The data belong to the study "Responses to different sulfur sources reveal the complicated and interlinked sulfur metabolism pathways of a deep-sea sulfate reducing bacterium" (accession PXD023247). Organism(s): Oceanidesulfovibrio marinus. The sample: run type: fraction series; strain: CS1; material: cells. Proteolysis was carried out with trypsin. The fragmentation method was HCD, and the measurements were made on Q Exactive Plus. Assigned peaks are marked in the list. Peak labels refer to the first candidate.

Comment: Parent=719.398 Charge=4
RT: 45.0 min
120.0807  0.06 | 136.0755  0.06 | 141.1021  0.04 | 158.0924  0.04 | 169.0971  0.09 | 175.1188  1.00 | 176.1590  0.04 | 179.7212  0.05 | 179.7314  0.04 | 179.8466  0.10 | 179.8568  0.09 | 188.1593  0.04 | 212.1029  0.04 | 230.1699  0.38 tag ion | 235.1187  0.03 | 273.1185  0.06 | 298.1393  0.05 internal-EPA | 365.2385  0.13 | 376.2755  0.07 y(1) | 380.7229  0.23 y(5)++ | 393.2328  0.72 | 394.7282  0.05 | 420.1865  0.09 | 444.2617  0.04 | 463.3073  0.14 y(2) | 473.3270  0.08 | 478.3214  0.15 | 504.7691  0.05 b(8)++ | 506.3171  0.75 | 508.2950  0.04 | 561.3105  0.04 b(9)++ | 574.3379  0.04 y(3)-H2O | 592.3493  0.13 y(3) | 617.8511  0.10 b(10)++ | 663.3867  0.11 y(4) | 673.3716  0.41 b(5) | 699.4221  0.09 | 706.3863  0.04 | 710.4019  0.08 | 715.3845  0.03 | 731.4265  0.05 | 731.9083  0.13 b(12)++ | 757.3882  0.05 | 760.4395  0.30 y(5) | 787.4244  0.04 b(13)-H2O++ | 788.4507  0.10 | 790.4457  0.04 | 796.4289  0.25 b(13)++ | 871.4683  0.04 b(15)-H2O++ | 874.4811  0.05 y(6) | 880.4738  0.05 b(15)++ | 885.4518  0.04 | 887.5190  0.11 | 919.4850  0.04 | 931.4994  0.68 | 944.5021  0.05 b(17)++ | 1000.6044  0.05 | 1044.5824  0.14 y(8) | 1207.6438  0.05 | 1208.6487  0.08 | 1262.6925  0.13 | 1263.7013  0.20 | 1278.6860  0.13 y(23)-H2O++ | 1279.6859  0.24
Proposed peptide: (+229.16)-ALGSDPHTILLDEPAAGLNPAESK(+229.16)
P(correct): 0.99
Modifications: a TMT 6/10/11-plex tag on the N-terminus and a TMT 6/10/11-plex tag on K24
Share of listed intensity explained: 33%
Bond coverage: 15 of 23
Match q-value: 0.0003
Observed mass: 2873.563 Da
Likely co-fragmented peptide: (+229.16)-YIPQGVLFDR [z=2] - 175.1188 y(1), 506.3171 b(2), 706.3863 y(6), 731.4265 b(4), 788.4507 b(5), 887.5190 b(6), 931.4994 y(8), 1000.6044 b(7), 1262.6925 b(9)